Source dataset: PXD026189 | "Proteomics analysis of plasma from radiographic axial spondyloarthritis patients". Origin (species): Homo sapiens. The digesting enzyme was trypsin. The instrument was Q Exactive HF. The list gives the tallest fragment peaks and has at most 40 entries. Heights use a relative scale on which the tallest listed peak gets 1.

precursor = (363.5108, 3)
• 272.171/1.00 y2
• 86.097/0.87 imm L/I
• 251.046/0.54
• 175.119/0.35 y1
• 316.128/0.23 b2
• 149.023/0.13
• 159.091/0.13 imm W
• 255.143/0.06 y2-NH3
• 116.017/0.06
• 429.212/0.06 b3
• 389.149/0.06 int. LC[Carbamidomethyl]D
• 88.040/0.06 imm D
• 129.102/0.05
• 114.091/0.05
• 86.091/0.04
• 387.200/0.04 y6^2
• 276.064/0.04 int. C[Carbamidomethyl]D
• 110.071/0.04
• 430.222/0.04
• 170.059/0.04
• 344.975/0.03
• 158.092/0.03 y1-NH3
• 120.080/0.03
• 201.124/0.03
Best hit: WELC[Carbamidomethyl]DIPR (confidence 95%)
Modified residues: carbamidomethylation on C4
Monoisotopic mass: 1087.5121 Da
Share of listed intensity explained: 73%
Source protein: Plasminogen (PLG, P00747)
Protein positions: 254-261